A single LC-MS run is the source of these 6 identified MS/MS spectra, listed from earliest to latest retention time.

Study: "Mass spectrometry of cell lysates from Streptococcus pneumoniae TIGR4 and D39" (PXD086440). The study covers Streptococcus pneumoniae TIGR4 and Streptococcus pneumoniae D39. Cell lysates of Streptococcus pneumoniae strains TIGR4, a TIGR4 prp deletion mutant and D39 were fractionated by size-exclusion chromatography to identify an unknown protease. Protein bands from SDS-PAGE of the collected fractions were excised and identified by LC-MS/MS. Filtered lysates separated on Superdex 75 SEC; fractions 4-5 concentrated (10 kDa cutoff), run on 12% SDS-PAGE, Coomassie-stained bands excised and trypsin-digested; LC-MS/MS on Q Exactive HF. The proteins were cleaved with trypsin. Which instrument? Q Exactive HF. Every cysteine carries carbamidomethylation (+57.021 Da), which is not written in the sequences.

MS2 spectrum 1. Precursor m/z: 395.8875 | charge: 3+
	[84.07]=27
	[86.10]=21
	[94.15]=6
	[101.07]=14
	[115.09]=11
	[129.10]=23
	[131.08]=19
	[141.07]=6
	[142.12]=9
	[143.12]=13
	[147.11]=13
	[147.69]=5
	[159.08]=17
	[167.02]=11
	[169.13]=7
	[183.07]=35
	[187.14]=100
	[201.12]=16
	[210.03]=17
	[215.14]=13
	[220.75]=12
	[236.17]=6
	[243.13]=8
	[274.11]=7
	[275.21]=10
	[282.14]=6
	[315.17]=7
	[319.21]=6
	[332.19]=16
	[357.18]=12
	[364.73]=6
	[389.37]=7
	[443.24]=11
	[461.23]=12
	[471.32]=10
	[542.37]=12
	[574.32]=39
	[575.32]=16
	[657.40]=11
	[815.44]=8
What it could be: {"EVAASADAPVKK": "90%"}
Intensity explained: 19%
Cleavages seen: 6 of 11
Precursor neutral mass: 1184.641 Da
Order taken from the database: E1-S5, P9-V10
Explained peaks: {"129.10": "y1-H2O", "147.11": "y1", "201.12": "a2", "236.17": "y4++", "275.21": "y2", "282.14": "b3-H2O", "364.73": "y7++", "471.32": "y4", "542.37": "y5", "657.40": "y6"}

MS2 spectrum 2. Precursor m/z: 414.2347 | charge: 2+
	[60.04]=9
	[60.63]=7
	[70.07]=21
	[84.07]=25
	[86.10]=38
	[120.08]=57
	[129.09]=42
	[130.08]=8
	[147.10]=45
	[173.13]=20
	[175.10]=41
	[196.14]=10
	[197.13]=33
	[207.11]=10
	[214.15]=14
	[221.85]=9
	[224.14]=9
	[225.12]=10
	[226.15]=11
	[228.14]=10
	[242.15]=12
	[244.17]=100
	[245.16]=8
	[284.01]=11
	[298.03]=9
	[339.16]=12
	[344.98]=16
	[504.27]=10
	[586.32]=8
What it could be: {"QLNLDPK": "85%"}
Intensity explained: 40%
Cleavages seen: 2 of 6
Precursor neutral mass: 826.455 Da
Order taken from the database: Q1-L2, N3-D5, P6-K7
Explained peaks: {"70.07": "imm. P", "86.10": "imm. L/I", "130.08": "y1-NH3", "214.15": "a2", "224.14": "b2-H2O", "225.12": "b2-NH3", "226.15": "y2-H2O", "242.15": "b2", "244.17": "y2", "339.16": "b3-NH3", "586.32": "y5"}

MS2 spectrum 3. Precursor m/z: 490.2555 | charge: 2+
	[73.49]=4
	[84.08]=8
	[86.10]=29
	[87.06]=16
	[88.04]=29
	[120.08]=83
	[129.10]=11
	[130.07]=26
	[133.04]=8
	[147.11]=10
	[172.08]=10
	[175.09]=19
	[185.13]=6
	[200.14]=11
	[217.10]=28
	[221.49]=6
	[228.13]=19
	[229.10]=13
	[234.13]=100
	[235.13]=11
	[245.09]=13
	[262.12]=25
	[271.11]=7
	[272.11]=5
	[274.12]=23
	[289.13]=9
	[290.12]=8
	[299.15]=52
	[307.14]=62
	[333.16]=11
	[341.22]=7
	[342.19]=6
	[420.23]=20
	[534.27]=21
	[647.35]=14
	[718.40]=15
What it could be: {"NFALNICK": "99%"}
Intensity explained: 69%
Cleavages seen: 6 of 7
Precursor neutral mass: 978.496 Da
Order taken from the database: N1-F2
Explained peaks: {"84.08": "imm. K-NH3", "86.10": "imm. L/I", "87.06": "a1", "120.08": "imm. F", "129.10": "y1-H2O", "147.11": "y1", "185.13": "internal-AL", "200.14": "internal-LN-CO", "228.13": "internal-LN", "234.13": "a2", "245.09": "b2-NH3", "262.12": "b2", "274.12": "internal-IC", "290.12": "y2-NH3", "307.14": "y2", "333.16": "b3", "341.22": "internal-LNI", "420.23": "y3", "534.27": "y4", "647.35": "y5", "718.40": "y6"}

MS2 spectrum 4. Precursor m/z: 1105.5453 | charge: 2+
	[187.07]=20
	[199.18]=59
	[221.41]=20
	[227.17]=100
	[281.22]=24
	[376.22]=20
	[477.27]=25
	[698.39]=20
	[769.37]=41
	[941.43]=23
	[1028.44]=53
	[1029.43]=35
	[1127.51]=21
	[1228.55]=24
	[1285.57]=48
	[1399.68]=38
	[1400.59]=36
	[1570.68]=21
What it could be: {"ILVADEGINGTVSGDYETTQK": "90%"}
Intensity explained: 66%
Cleavages seen: 9 of 20
Precursor neutral mass: 2209.076 Da
Order taken from the database: V3-N9, G14-D15, Y16-E17, T19-K21
Explained peaks: {"199.18": "a2", "227.17": "b2", "376.22": "y3", "477.27": "y4", "769.37": "y6", "941.43": "y8", "1028.44": "y9", "1127.51": "y10", "1228.55": "y11", "1285.57": "y12"}

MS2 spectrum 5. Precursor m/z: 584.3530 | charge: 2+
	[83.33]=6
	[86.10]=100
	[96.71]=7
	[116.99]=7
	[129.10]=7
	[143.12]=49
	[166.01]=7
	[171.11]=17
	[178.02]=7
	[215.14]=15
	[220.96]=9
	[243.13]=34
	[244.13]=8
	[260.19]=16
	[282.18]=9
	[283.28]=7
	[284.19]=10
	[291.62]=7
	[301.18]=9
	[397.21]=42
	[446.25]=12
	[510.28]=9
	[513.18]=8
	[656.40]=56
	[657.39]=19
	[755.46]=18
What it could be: {"GIIEVPLADLK": "99%"}
Intensity explained: 67%
Cleavages seen: 6 of 10
Precursor neutral mass: 1166.691 Da
Order taken from the database: G1-I2, P6-L7, A8-D9, L10-K11
Explained peaks: {"86.10": "imm. L/I", "129.10": "y1-H2O", "143.12": "a2", "171.11": "b2", "215.14": "internal-IE-CO", "243.13": "internal-IE", "260.19": "y2", "284.19": "b3", "446.25": "y4", "656.40": "y6", "755.46": "y7"}

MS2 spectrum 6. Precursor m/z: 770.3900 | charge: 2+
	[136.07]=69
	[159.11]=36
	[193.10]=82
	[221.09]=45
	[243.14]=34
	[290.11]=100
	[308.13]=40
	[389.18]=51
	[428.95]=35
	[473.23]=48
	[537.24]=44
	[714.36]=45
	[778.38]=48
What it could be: {"GYSVLEIIQNM[Oxidation]EK": "90%"}
Intensity explained: 76%
Cleavages seen: 4 of 12
Precursor neutral mass: 1538.765 Da
Order taken from the database: G1-Y2, V4-I7, I8-Q9, N10-K13
Explained peaks: {"136.07": "imm. Y", "193.10": "a2", "221.09": "b2", "243.14": "internal-LE", "290.11": "b3-H2O", "308.13": "b3", "389.18": "b4-H2O", "537.24": "y4", "778.38": "y6"}